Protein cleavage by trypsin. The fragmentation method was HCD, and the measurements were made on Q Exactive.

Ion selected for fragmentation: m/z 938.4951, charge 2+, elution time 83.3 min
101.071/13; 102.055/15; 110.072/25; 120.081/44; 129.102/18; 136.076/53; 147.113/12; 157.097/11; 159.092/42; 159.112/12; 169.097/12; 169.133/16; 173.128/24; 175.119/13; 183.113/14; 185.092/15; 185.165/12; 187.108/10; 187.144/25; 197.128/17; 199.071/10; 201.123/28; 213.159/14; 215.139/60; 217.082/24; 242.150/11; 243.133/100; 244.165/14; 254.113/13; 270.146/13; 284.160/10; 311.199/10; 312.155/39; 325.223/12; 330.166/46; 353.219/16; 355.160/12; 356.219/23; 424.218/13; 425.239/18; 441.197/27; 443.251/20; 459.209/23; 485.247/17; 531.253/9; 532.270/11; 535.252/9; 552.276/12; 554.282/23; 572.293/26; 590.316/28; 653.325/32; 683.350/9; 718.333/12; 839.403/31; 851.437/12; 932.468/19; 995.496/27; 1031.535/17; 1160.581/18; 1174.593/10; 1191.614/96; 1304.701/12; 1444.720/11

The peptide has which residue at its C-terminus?
The residue is lysine (K).

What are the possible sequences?
LEISELPVGVWTQNYK [high, 99%]

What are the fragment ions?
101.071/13 imm(Q); 102.055/15 imm(E); 110.072/25 n/a; 120.081/44 n/a; 129.102/18 y1-H2O; 136.076/53 imm(Y); 147.113/12 y1; 157.097/11 internal-VG; 159.092/42 imm(W); 159.112/12 n/a; 169.097/12 n/a; 169.133/16 internal-PV-CO; 173.128/24 internal-IS-CO; 175.119/13 n/a; 183.113/14 internal-IS-H2O; 185.092/15 n/a; 185.165/12 n/a; 187.108/10 n/a; 187.144/25 n/a; 197.128/17 internal-PV; 199.071/10 internal-SE-H2O; 201.123/28 internal-IS; 213.159/14 n/a; 215.139/60 a2; 217.082/24 internal-SE; 242.150/11 n/a; 243.133/100 b2; 244.165/14 n/a; 254.113/13 n/a; 270.146/13 n/a; 284.160/10 n/a; 311.199/10 n/a; 312.155/39 internal-EIS-H2O; 325.223/12 n/a; 330.166/46 internal-EIS; 353.219/16 internal-PVGV; 355.160/12 n/a; 356.219/23 b3; 424.218/13 y3; 425.239/18 b4-H2O; 441.197/27 n/a; 443.251/20 b4; 459.209/23 internal-EISE; 485.247/17 n/a; 531.253/9 n/a; 532.270/11 n/a; 535.252/9 y4-NH3; 552.276/12 y4; 554.282/23 b5-H2O; 572.293/26 b5; 590.316/28 n/a; 653.325/32 y5; 683.350/9 n/a; 718.333/12 n/a; 839.403/31 y6; 851.437/12 n/a; 932.468/19 n/a; 995.496/27 y8; 1031.535/17 n/a; 1160.581/18 n/a; 1174.593/10 y10-NH3; 1191.614/96 y10; 1304.701/12 y11; 1444.720/11 n/a

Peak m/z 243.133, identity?
That's b2 at m/z 243.133, in other words the first 2 residues (LE), charge 1+.